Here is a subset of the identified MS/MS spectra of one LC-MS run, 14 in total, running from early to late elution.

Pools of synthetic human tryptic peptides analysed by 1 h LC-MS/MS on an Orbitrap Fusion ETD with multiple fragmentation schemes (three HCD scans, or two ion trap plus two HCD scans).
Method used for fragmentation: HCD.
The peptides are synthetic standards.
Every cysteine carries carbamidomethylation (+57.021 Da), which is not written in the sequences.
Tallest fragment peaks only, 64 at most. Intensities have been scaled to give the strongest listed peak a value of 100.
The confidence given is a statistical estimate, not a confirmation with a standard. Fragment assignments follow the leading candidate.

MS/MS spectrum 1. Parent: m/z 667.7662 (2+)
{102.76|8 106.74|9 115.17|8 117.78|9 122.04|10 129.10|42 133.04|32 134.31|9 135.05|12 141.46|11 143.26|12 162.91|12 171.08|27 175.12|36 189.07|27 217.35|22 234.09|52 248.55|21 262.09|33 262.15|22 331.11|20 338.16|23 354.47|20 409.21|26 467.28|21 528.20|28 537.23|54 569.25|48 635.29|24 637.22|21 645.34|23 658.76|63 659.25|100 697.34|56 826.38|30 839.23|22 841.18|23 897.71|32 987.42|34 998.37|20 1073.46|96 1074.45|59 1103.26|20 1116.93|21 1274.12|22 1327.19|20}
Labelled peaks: 175.12 (y1 +R) | 262.15 (y2 +S) | 409.21 (y3 +F) | 569.25 (y4 +C) | 697.34 (y5 +K) | 826.38 (y6 +E) | 1073.46 (y8 +SC) | 537.23 (y8²⁺) | 262.09 (b2 +CT) | 331.11 (b3-H2O) | 528.20 (b8-H2O²⁺) | 133.04 (a1) | 234.09 (a2) | 658.76 (p-H2O²⁺) | 659.25 (p-NH3²⁺)
Peptide: CTSCEKCFSR
Reliability: 99%
Elemental formula: C51H83N17O19S3 | Precursor error: -2.6 ppm | Residues the ladder does not order: C1-T2, S3-C4

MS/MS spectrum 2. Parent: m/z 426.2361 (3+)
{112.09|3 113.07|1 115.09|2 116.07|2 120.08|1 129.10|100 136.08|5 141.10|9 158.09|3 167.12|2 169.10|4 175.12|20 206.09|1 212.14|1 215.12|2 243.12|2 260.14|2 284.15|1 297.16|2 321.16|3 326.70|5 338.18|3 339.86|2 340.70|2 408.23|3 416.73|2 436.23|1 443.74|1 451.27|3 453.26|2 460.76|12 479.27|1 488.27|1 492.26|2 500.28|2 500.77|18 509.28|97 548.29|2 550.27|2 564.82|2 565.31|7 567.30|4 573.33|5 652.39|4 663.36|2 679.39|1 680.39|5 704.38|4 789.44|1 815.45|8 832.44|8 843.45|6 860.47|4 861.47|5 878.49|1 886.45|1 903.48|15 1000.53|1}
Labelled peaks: 175.12 (y1 +R) | 338.18 (y2 +Y) | 451.27 (y3 +L) | 565.31 (y4 +N) | 460.76 (y7²⁺ +AQR) | 509.28 (y8²⁺ +P) | 339.86 (y8³⁺) | 573.33 (y9²⁺ +K) | 260.14 (b2 +MK) | 158.09 (y1-NH3) | 321.16 (y2-NH3) | 548.29 (y4-NH3) | 704.38 (y5-NH3) | 832.44 (y6-NH3) | 416.73 (y6-NH3²⁺) | 903.48 (y7-NH3) | 1000.53 (y8-NH3) | 500.77 (y8-NH3²⁺) | 564.82 (y9-NH3²⁺) | 243.12 (b2-NH3) | 141.10 (internal PA-CO) | 169.10 (internal PA) | 297.16 (internal PAQ) | 567.30 (internal PAQRN) | 680.39 (internal PAQRNL) | 112.09 (imm. R-NH3) | 136.08 (imm. Y)
Peptide: MKPAQRNLYR
Reliability: 99%
Elemental formula: C55H93N19O14S | Precursor error: -0.4 ppm | Residues the ladder does not order: A4-R6

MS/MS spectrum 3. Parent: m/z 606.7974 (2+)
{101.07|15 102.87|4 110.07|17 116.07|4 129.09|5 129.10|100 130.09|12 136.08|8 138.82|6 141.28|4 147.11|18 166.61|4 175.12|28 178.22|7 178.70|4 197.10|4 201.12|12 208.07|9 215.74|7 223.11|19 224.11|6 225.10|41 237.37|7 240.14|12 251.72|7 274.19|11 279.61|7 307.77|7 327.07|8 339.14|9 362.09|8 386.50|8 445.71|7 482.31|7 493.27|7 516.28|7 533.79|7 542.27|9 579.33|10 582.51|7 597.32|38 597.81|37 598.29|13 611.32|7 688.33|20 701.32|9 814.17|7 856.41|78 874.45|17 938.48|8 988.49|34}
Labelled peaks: 147.11 (y1 +K) | 874.45 (y7) | 988.49 (y8 +N) | 225.10 (b2 +SH) | 339.14 (b3 +N) | 129.10 (y1-H2O) | 130.09 (y1-NH3) | 197.10 (a2) | 110.07 (imm. H)
Peptide: SHNWSRNPSK
Reliability: 90%
Elemental formula: C51H77N19O16 | Precursor error: +0.6 ppm | Residues the ladder does not order: S1-H2, W4-S9

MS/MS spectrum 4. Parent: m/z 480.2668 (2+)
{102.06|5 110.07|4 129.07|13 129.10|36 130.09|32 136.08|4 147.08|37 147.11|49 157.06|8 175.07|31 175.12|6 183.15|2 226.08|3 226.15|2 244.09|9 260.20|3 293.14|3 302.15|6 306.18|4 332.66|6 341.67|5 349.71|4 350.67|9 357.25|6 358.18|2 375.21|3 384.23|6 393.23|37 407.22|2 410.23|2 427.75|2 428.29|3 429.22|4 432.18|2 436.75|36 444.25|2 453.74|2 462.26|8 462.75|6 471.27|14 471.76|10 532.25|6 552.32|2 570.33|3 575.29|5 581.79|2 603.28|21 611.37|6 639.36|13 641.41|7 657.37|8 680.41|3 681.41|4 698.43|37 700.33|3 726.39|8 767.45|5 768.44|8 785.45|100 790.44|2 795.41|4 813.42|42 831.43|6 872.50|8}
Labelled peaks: 147.11 (y1 +K) | 260.20 (y2 +I) | 357.25 (y3 +P) | 428.29 (y4 +A) | 641.41 (y6 +GR) | 698.43 (y7 +G) | 349.71 (y7²⁺) | 785.45 (y8 +S) | 393.23 (y8²⁺) | 872.50 (y9 +S) | 436.75 (y9²⁺) | 175.07 (b2 +SS) | 532.25 (b6) | 603.28 (b7 +A) | 302.15 (b7²⁺) | 700.33 (b8 +P) | 350.67 (b8²⁺) | 813.42 (b9 +I) | 129.10 (y1-H2O) | 130.09 (y1-NH3) | 681.41 (y7-NH3) | 767.45 (y8-H2O) | 768.44 (y8-NH3) | 384.23 (y8-H2O²⁺) | 427.75 (y9-H2O²⁺) | 157.06 (b2-H2O) | 244.09 (b3-H2O) | 293.14 (b7-H2O²⁺) | 341.67 (b8-H2O²⁺) | 795.41 (b9-H2O) | 147.08 (a2) | 575.29 (a7) | 471.27 (p-H2O²⁺) | 471.76 (p-NH3²⁺) | 358.18 (internal SGGR)
Peptide: SSSGGRAPIK
Reliability: 99%
Elemental formula: C39H70N14O14 | Precursor error: -0.6 ppm | Residues the ladder does not order: G5-R6

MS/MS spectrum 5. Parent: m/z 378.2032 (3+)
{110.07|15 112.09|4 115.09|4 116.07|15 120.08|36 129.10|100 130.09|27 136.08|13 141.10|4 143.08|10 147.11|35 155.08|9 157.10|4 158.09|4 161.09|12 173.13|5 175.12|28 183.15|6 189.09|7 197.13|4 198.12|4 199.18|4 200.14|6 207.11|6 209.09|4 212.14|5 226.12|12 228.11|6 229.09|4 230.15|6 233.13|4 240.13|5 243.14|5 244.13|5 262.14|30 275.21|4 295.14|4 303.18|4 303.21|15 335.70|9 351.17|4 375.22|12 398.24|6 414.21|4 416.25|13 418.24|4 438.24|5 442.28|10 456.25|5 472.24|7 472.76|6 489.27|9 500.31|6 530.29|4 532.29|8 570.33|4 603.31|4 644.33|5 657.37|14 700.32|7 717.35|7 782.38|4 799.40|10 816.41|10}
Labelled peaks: 147.11 (y1 +K) | 262.14 (y2 +D) | 375.22 (y3 +L) | 489.27 (y4 +N) | 603.31 (y5 +N) | 717.35 (y6 +N) | 816.41 (y7 +V) | 472.76 (y8²⁺ +K) | 189.09 (b2 +ST) | 416.25 (b4 +KV) | 530.29 (b5 +N) | 644.33 (b6 +N) | 129.10 (y1-H2O) | 130.09 (y1-NH3) | 244.13 (y2-H2O) | 472.24 (y4-NH3) | 700.32 (y6-NH3) | 799.40 (y7-NH3) | 398.24 (b4-H2O) | 161.09 (a2)
Peptide: STKVNNNLDK
Reliability: 99%
Elemental formula: C46H81N15O18 | Precursor error: -0.6 ppm | Residues the ladder does not order: S1-T2

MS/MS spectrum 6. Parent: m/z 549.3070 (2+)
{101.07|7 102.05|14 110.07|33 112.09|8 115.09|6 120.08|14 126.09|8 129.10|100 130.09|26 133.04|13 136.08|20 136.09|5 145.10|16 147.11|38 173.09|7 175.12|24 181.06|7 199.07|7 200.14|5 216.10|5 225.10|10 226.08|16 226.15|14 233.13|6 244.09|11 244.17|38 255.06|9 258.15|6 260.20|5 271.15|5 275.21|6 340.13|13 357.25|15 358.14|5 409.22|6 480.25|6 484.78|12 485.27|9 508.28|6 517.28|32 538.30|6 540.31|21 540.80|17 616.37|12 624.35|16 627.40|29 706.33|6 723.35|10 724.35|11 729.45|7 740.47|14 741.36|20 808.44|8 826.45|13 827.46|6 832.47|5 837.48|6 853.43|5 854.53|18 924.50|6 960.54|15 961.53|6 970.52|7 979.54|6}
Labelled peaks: 147.11 (y1 +K) | 244.17 (y2 +P) | 357.25 (y3 +L) | 627.40 (y5 +NR) | 740.47 (y6 +L) | 854.53 (y7 +N) | 484.78 (y8²⁺ +N) | 244.09 (b2 +EN) | 358.14 (b3 +N) | 741.36 (b6 +LNR) | 129.10 (y1-H2O) | 130.09 (y1-NH3) | 226.15 (y2-H2O) | 837.48 (y7-NH3) | 226.08 (b2-H2O) | 340.13 (b3-H2O) | 723.35 (b6-H2O) | 724.35 (b6-NH3) | 102.05 (a1) | 216.10 (a2) | 540.31 (p-H2O²⁺) | 540.80 (p-NH3²⁺) | 112.09 (imm. R-NH3)
Peptide: ENNLNRLPK
Reliability: 99%
Elemental formula: C46H80N16O15 | Precursor error: +0.5 ppm | Residues the ladder does not order: N5-R6

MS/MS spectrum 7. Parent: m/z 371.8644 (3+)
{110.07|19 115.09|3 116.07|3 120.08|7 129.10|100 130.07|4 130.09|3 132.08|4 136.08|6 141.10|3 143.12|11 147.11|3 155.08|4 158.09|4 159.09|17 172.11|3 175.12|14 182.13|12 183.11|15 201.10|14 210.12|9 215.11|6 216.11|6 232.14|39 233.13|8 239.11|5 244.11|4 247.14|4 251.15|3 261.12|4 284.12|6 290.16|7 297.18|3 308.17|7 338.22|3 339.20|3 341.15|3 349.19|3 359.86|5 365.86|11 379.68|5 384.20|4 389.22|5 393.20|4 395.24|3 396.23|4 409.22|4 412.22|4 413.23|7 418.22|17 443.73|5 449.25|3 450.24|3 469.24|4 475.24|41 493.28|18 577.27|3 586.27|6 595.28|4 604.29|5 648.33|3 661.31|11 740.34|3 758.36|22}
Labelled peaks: 175.12 (y1 +R) | 232.14 (y2 +G) | 418.22 (y3 +W) | 475.24 (y4 +G) | 604.29 (y5 +E) | 661.31 (y6 +G) | 758.36 (y7 +P) | 379.68 (y7²⁺) | 443.73 (y8²⁺ +K) | 158.09 (y1-NH3) | 215.11 (y2-NH3) | 201.10 (y3-NH3²⁺) | 586.27 (y5-H2O) | 740.34 (y7-H2O) | 210.12 (b2-H2O) | 338.22 (b3-H2O) | 339.20 (b3-NH3) | 493.28 (b5-NH3) | 247.14 (b5-NH3²⁺) | 365.86 (p-H2O³⁺) | 155.08 (internal PG) | 216.11 (internal GW-CO) | 244.11 (internal GW) | 284.12 (internal PGE) | 341.15 (internal PGEG) | 412.22 (internal KPGE) | 159.09 (imm. W)
Peptide: QVKPGEGWGR
Reliability: 99%
Elemental formula: C49H76N16O14 | Precursor error: -1.2 ppm | Residues the ladder does not order: Q1-V2

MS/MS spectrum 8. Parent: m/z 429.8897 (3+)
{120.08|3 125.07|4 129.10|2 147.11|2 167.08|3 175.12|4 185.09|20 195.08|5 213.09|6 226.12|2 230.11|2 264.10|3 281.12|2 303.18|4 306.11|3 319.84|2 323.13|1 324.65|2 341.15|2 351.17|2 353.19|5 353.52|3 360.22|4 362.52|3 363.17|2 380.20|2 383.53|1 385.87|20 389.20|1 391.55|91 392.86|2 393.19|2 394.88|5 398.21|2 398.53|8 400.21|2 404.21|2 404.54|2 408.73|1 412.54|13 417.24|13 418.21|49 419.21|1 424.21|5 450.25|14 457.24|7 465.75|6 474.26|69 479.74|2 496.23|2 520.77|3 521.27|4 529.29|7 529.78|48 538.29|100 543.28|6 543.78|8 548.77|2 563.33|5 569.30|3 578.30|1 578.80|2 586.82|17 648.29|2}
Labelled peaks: 175.12 (y1 +R) | 303.18 (y2 +Q) | 450.25 (y3 +F) | 563.33 (y4 +I) | 360.22 (y5²⁺ +R) | 417.24 (y6²⁺ +N) | 474.26 (y7²⁺ +N) | 538.29 (y8²⁺ +Q) | 586.82 (y9²⁺ +P) | 391.55 (y9³⁺) | 213.09 (b2 +DP) | 341.15 (b3 +Q) | 408.73 (y6-NH3²⁺) | 465.75 (y7-NH3²⁺) | 529.78 (y8-NH3²⁺) | 578.30 (y9-NH3²⁺) | 195.08 (b2-H2O) | 323.13 (b3-H2O) | 548.77 (b9-NH3²⁺) | 185.09 (a2) | 424.21 (p-NH3³⁺) | 226.12 (internal PQ) | 120.08 (imm. F)
Peptide: DPQNNRIFQR
Reliability: 99%
Elemental formula: C54H86N20O17 | Precursor error: -0.6 ppm | Residues the ladder does not order: none

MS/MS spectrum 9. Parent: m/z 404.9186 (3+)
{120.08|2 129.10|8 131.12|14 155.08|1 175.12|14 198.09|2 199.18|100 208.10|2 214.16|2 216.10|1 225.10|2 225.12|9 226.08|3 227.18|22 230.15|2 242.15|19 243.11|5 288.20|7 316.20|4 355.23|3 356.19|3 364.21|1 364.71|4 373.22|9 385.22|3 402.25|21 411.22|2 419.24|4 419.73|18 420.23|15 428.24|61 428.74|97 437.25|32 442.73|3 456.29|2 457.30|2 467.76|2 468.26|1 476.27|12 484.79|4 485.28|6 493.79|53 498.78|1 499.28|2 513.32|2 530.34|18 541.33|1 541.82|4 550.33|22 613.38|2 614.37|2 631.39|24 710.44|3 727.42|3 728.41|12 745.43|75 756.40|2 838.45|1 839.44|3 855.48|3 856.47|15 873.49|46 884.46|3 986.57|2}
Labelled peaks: 175.12 (y1 +R) | 288.20 (y2 +L) | 402.25 (y3 +N) | 530.34 (y4 +K) | 631.39 (y5 +T) | 316.20 (y5²⁺) | 745.43 (y6 +N) | 373.22 (y6²⁺) | 873.49 (y7 +Q) | 437.25 (y7²⁺) | 986.57 (y8 +I) | 493.79 (y8²⁺) | 550.33 (y9²⁺ +L) | 227.18 (b2 +IL) | 385.22 (y3-NH3) | 513.32 (y4-NH3) | 613.38 (y5-H2O) | 727.42 (y6-H2O) | 728.41 (y6-NH3) | 364.21 (y6-H2O²⁺) | 364.71 (y6-NH3²⁺) | 855.48 (y7-H2O) | 856.47 (y7-NH3) | 428.24 (y7-H2O²⁺) | 428.74 (y7-NH3²⁺) | 484.79 (y8-H2O²⁺) | 485.28 (y8-NH3²⁺) | 541.33 (y9-H2O²⁺) | 541.82 (y9-NH3²⁺) | 199.18 (a2) | 198.09 (internal NT-H2O) | 214.16 (internal IQ-CO) | 216.10 (internal NT) | 230.15 (internal TK) | 242.15 (internal IQ) | 243.11 (internal QN) | 355.23 (internal LIQ) | 356.19 (internal IQN)
Peptide: ILIQNTKNLR
Reliability: 99%
Elemental formula: C53H97N17O15 | Precursor error: -0.9 ppm | Residues the ladder does not order: none

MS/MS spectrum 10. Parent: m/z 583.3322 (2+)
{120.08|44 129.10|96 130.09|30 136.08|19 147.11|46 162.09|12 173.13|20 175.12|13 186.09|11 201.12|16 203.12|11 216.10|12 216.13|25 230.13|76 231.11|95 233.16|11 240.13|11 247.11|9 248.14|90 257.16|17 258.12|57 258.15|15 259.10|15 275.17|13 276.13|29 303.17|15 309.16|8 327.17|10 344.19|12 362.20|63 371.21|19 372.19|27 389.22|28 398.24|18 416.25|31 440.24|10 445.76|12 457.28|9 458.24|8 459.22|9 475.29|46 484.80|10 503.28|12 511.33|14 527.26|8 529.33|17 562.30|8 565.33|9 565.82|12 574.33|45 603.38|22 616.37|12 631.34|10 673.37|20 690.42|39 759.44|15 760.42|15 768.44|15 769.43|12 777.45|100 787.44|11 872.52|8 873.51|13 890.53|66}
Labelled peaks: 147.11 (y1 +K) | 275.17 (y2 +Q) | 362.20 (y3 +S) | 475.29 (y4 +L) | 603.38 (y5 +K) | 690.42 (y6 +S) | 777.45 (y7 +S) | 890.53 (y8 +L) | 445.76 (y8²⁺) | 276.13 (b2 +QF) | 389.22 (b3 +L) | 129.10 (y1-H2O) | 130.09 (y1-NH3) | 257.16 (y2-H2O) | 258.15 (y2-NH3) | 344.19 (y3-H2O) | 457.28 (y4-H2O) | 759.44 (y7-H2O) | 760.42 (y7-NH3) | 872.52 (y8-H2O) | 873.51 (y8-NH3) | 258.12 (b2-H2O) | 259.10 (b2-NH3) | 371.21 (b3-H2O) | 372.19 (b3-NH3) | 458.24 (b4-H2O) | 459.22 (b4-NH3) | 673.37 (b6-H2O) | 787.44 (b7-NH3) | 248.14 (a2) | 574.33 (p-H2O²⁺) | 173.13 (internal LS-CO) | 201.12 (internal LS) | 216.10 (internal SQ) | 216.13 (internal SK) | 303.17 (internal SSK) | 416.25 (internal LSSK) | 120.08 (imm. F)
Peptide: QFLSSKLSQK
Reliability: 99%
Elemental formula: C52H88N14O16 | Precursor error: -0.4 ppm | Residues the ladder does not order: Q1-F2

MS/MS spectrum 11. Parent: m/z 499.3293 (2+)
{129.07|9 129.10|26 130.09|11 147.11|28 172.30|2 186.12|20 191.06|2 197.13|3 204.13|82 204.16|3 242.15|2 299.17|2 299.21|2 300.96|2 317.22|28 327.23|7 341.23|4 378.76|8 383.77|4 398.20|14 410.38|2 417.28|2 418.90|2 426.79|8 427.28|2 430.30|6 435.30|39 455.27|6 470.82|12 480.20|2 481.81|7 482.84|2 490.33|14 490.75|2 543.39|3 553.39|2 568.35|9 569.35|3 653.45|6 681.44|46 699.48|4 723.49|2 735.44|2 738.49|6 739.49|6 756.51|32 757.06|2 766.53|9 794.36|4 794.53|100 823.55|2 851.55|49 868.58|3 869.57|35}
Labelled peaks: 147.11 (y1 +K) | 204.13 (y2 +G) | 317.22 (y3 +L) | 430.30 (y4 +L) | 543.39 (y5 +L) | 756.51 (y7 +GR) | 378.76 (y7²⁺) | 435.30 (y8²⁺ +L) | 470.82 (y9²⁺ +A) | 129.07 (b2 +GA) | 242.15 (b3 +L) | 299.17 (b4 +G) | 455.27 (b5 +R) | 568.35 (b6 +L) | 681.44 (b7 +L) | 341.23 (b7²⁺) | 794.53 (b8 +L) | 851.55 (b9 +G) | 129.10 (y1-H2O) | 130.09 (y1-NH3) | 186.12 (y2-H2O) | 299.21 (y3-H2O) | 739.49 (y7-NH3) | 426.79 (y8-NH3²⁺) | 427.28 (a5) | 766.53 (a8) | 490.33 (p-H2O²⁺)
Peptide: GALGRLLLGK
Reliability: 99%
Elemental formula: C45H84N14O11 | Precursor error: -0.4 ppm | Residues the ladder does not order: none

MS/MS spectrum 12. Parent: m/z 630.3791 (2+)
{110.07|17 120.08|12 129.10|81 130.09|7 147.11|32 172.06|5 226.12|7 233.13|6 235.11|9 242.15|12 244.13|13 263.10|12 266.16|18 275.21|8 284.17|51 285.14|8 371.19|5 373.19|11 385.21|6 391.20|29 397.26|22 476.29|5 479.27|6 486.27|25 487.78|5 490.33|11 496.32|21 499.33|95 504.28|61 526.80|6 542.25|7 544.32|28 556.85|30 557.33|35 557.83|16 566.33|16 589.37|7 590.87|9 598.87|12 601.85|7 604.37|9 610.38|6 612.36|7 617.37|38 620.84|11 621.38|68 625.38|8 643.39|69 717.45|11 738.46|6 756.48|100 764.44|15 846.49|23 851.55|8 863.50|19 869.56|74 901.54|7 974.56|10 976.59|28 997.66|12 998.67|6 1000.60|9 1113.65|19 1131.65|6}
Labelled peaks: 147.11 (y1 +K) | 284.17 (y2 +H) | 397.26 (y3 +I) | 496.32 (y4 +V) | 643.39 (y5 +F) | 756.48 (y6 +L) | 869.56 (y7 +L) | 997.66 (y8 +K) | 499.33 (y8²⁺) | 556.85 (y9²⁺ +D) | 263.10 (b2 +FD) | 391.20 (b3 +K) | 504.28 (b4 +L) | 617.37 (b5 +L) | 764.44 (b6 +F) | 863.50 (b7 +V) | 976.59 (b8 +I) | 1113.65 (b9 +H) | 129.10 (y1-H2O) | 130.09 (y1-NH3) | 266.16 (y2-H2O) | 373.19 (b3-H2O) | 486.27 (b4-H2O) | 235.11 (a2) | 476.29 (a4) | 589.37 (a5) | 621.38 (p-H2O²⁺) | 244.13 (internal DK) | 110.07 (imm. H) | 120.08 (imm. F)
Peptide: FDKLLFVIHK
Reliability: 99%
Elemental formula: C63H98N14O13 | Precursor error: -0.1 ppm | Residues the ladder does not order: none

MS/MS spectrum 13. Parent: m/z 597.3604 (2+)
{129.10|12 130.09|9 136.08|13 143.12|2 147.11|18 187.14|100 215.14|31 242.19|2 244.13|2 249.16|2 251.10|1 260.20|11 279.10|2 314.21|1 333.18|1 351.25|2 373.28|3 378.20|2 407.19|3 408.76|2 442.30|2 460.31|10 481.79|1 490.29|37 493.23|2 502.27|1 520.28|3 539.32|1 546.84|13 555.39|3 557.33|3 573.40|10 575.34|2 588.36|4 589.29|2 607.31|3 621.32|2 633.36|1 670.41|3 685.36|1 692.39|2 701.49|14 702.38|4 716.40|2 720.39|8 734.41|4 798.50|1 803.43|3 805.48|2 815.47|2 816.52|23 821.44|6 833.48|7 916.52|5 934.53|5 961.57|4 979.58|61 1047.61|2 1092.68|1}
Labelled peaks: 147.11 (y1 +K) | 260.20 (y2 +L) | 373.28 (y3 +I) | 460.31 (y4 +S) | 573.40 (y5 +L) | 701.49 (y6 +K) | 351.25 (y6²⁺) | 816.52 (y7 +D) | 408.76 (y7²⁺) | 979.58 (y8 +Y) | 490.29 (y8²⁺) | 1092.68 (y9 +L) | 546.84 (y9²⁺) | 215.14 (b2 +TL) | 378.20 (b3 +Y) | 493.23 (b4 +D) | 621.32 (b5 +K) | 734.41 (b6 +L) | 821.44 (b7 +S) | 934.53 (b8 +I) | 1047.61 (b9 +L) | 129.10 (y1-H2O) | 130.09 (y1-NH3) | 242.19 (y2-H2O) | 442.30 (y4-H2O) | 555.39 (y5-H2O) | 798.50 (y7-H2O) | 961.57 (y8-H2O) | 716.40 (b6-H2O) | 803.43 (b7-H2O) | 916.52 (b8-H2O) | 187.14 (a2) | 588.36 (p-H2O²⁺) | 244.13 (internal DK) | 251.10 (internal YD-CO) | 279.10 (internal YD) | 314.21 (internal LSI) | 407.19 (internal YDK) | 520.28 (internal LYDK) | 136.08 (imm. Y)
Peptide: TLYDKLSILK
Reliability: 99%
Elemental formula: C56H96N12O16 | Precursor error: -0.4 ppm | Residues the ladder does not order: none

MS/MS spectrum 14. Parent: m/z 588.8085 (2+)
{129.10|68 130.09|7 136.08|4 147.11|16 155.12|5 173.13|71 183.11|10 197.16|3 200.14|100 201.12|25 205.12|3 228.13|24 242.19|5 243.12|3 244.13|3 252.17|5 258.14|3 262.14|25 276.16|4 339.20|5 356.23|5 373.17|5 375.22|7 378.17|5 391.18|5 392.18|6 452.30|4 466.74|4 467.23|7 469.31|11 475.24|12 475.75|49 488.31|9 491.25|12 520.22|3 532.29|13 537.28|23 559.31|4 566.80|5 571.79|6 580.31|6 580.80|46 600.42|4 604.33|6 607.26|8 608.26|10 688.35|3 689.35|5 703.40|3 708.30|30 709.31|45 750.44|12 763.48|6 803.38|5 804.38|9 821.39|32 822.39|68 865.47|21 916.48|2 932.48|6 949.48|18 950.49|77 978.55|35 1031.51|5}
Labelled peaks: 147.11 (y1 +K) | 262.14 (y2 +D) | 391.18 (y3 +E) | 520.22 (y4 +E) | 607.26 (y5 +S) | 708.30 (y6 +T) | 821.39 (y7 +I) | 949.48 (y8 +K) | 475.24 (y8²⁺) | 228.13 (b2 +NI) | 356.23 (b3 +K) | 469.31 (b4 +I) | 129.10 (y1-H2O) | 130.09 (y1-NH3) | 244.13 (y2-H2O) | 373.17 (y3-H2O) | 803.38 (y7-H2O) | 466.74 (y8-NH3²⁺) | 339.20 (b3-NH3) | 200.14 (a2)
Peptide: NIKITSEEDK
Reliability: 99%
Elemental formula: C49H85N13O20 | Precursor error: -0.8 ppm | Residues the ladder does not order: N1-I2